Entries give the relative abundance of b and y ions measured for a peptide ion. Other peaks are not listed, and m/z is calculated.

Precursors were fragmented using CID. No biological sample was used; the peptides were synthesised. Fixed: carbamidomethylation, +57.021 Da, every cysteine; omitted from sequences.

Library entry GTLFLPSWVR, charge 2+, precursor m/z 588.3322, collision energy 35
175.119 4 y1
272.160 24 b3
274.187 15 y2
322.679 5 y5^2
379.221 3 y6^2
419.229 91 b4
452.756 8 y7^2
460.267 10 y3
509.298 134 y8^2
532.313 542 b5
547.299 18 y4
559.821 2 y9^2
629.366 14 b6
644.352 999 y5
716.398 6 b7
757.436 275 y6
902.477 20 b8
904.504 199 y7
1001.545 19 b9
1017.588 10 y8

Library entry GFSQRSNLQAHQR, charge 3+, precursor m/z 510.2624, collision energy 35
175.119 31 y1
205.097 57 b2
220.622 32 y3^2
256.140 32 y4^2
288.648 2 b5^2
292.129 13 b3
303.178 90 y2
320.170 25 y5^2
332.164 2 b6^2
376.712 59 y6^2
389.186 11 b7^2
420.188 4 b4
433.733 10 y7^2
440.236 187 y3
445.728 79 b8^2
477.249 41 y8^2
511.274 5 y4
545.275 30 b10^2
555.300 53 y9^2
576.289 23 b5
613.805 45 b11^2
619.329 108 y10^2
639.332 197 y5
662.845 999 y11^2
663.321 999 b6
677.834 52 b12^2
736.379 2 y12^2
752.416 26 y6
777.364 71 b7
866.459 5 y7
890.448 54 b8
953.491 3 y8
1018.506 18 b9
1089.544 17 b10

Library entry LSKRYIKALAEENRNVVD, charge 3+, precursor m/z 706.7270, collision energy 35
233.113 36 y2
243.163 1 b4^2
329.218 4 b3
332.182 9 y3
381.237 5 b6^2
445.285 108 b7^2
446.225 13 y4
480.803 61 b8^2
485.319 15 b4
523.249 45 y9^2
537.345 181 b9^2
572.864 269 b10^2
579.791 6 y10^2
602.326 28 y5
615.310 27 y11^2
637.385 191 b11^2
648.383 38 b5
679.357 76 y12^2
716.369 55 y6
758.928 20 b13^2
761.467 56 b6
817.431 14 y14^2
836.978 47 b14^2
845.411 128 y7
889.562 46 b7
894.000 241 b15^2
895.481 42 y15^2
943.534 999 b16^2
959.529 16 y16^2
960.599 41 b8
974.454 143 y8
993.068 109 b17^2
1003.045 14 y17^2
1045.491 142 y9
1073.683 12 b9
1144.720 6 b10
1158.575 29 y10
1229.612 33 y11
1273.763 1 b11
1402.805 1 b12

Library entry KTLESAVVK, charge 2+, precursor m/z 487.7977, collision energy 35
147.113 55 y1
230.150 40 b2
246.181 78 y2
280.158 1 b5^2
316.684 1 y6^2
343.234 9 b3
345.250 18 y3
373.226 15 y7^2
416.287 19 y4
423.750 10 y8^2
472.277 40 b4
503.319 128 y5
559.309 7 b5
630.346 26 b6
632.361 142 y6
729.414 139 b7
745.445 525 y7
828.483 376 b8
846.493 999 y8

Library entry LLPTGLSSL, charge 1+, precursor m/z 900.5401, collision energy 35
306.166 3 y3
324.228 2 b3
419.250 3 y4
425.276 8 b4
476.271 25 y5
482.297 55 b5
577.319 48 y6
595.381 236 b6
674.372 999 y7
682.413 142 b7
769.445 148 b8
787.456 22 y8

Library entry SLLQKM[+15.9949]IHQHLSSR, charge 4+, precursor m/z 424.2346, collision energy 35
175.095 10 y3^2
175.119 10 y1
200.447 3 y5^3
201.123 66 b2
231.637 16 y4^2
243.133 9 y6^3
262.151 22 y2
300.167 6 y5^2
314.207 12 b3
323.185 2 b8^3
326.514 3 y8^3
349.183 74 y3
359.202 7 b6^2
364.196 8 y6^2
365.871 6 b9^3
375.526 24 y9^3
411.557 58 b10^3
415.744 181 b7^2
418.224 118 y10^3
432.725 8 y7^2
442.266 23 b4
449.252 36 b11^3
460.910 38 y11^3
462.267 24 y4
484.273 8 b8^2
489.267 9 y8^2
498.605 999 y12^3
507.273 4 b13^3
548.303 6 b9^2
562.785 17 y9^2
570.361 6 b5
599.326 8 y5
616.832 133 b10^2
626.833 44 y10^2
673.374 7 b11^2
690.862 3 y11^2
716.890 1 b12^2
717.396 9 b6
727.385 2 y6
747.404 1 y12^2
760.406 1 b13^2
803.946 1 y13^2
830.480 1 b7
1095.598 1 b9

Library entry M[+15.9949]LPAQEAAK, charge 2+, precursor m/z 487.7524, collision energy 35
147.113 4 y1
218.150 7 y2
261.127 239 b2
289.187 7 y3
357.693 108 y7^2
358.180 108 b3
414.235 5 y8^2
418.230 13 y4
546.288 14 y5
557.275 4 b5
617.325 19 y6
686.318 8 b6
714.378 999 y7
757.355 7 b7
827.462 16 y8
828.392 22 b8

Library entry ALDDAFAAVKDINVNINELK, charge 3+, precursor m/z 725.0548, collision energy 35
252.145 2 y4^2
260.197 22 y2
300.155 42 b3
365.708 1 y6^2
389.239 32 y3
415.182 46 b4
415.243 46 y7^2
472.264 49 y8^2
486.219 86 b5
501.766 9 b10^2
503.282 101 y4
528.806 18 y9^2
559.280 76 b11^2
586.320 24 y10^2
616.366 185 y5
633.288 149 b6
650.367 201 y11^2
672.843 191 b13^2
699.901 262 y12^2
704.325 158 b7
730.409 112 y6
735.420 182 y13^2
770.938 437 y14^2
775.362 60 b8
779.399 32 b15^2
829.478 143 y7
835.941 79 b16^2
844.473 508 y15^2
874.430 105 b9
879.991 142 y16^2
937.505 186 y17^2
943.521 262 y8
995.018 999 y18^2
1002.525 23 b10
1014.026 39 b19^2
1051.560 9 y19^2
1056.605 22 y9
1117.552 94 b11
1171.632 33 y10
1230.636 23 b12
1299.727 2 y11
1344.679 14 b13
1443.748 14 b14
1469.832 5 y13

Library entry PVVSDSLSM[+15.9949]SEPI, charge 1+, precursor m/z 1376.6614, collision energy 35
498.256 52 b5
585.288 12 b6
679.297 12 y6
698.372 63 b7
785.404 48 b8
879.413 27 y8
932.439 88 b9
994.440 6 y9
1019.471 97 b10
1081.472 28 y10
1148.514 999 b11
1180.540 22 y11
1245.567 44 b12

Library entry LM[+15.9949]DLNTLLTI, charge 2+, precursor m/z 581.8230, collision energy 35
233.150 732 y2
261.127 16 b2
346.234 347 y3
376.154 17 b3
459.318 220 y4
489.238 170 b4
603.281 267 b5
674.408 79 y6
704.328 160 b6
787.492 48 y7
817.412 500 b7
902.519 45 y8
930.496 999 b8
1031.544 178 b9
1049.555 5 y9